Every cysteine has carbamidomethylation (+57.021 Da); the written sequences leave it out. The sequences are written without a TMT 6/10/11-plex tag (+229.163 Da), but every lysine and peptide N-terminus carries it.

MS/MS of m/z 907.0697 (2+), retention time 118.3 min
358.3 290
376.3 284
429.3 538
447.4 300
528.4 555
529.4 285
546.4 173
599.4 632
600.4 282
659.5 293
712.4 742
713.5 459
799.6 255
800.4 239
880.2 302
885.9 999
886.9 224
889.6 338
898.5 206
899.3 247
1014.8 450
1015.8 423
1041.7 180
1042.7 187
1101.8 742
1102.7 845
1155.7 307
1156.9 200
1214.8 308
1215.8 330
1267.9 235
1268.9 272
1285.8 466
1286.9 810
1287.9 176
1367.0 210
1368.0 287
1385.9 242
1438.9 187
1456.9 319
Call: QAVAISGGQILVAK, probability 99%
Formula: C76[13C]8H147N19[15N]2O22
Theoretical neutral mass: 1812.1239 Da
Precursor mass error: +0.5 ppm
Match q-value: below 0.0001
Species: Homo sapiens
Measured neutral mass: 1812.125 Da
Order taken from the database: G7-Q9
Fragment ions:
358.3  b1
376.3  y1
429.3  b2
447.4  y2
528.4  b3
546.4  y3
599.4  b4
600.4  b4 M+1
659.5  y4
712.4  b5
799.6  b6
1014.8  y8
1041.7  b9
1101.8  y9
1214.8  y10
1267.9  b11 or y11-H2O
1268.9  y11-NH3
1285.8  y11
1367.0  b12 or y12-H2O
1368.0  y12-NH3
1438.9  y13-NH3

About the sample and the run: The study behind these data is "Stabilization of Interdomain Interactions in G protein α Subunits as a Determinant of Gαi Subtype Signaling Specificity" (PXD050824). The sample was prepared from Homo sapiens. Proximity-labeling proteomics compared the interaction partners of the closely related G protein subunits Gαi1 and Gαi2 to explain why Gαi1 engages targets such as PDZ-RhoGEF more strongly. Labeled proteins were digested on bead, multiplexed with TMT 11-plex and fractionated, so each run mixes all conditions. Digestion was done with trypsin. Spectra were acquired by CID fragmentation; the instrument was Orbitrap Fusion. Fragment masses are of low resolution, good to about 0.5 m/z.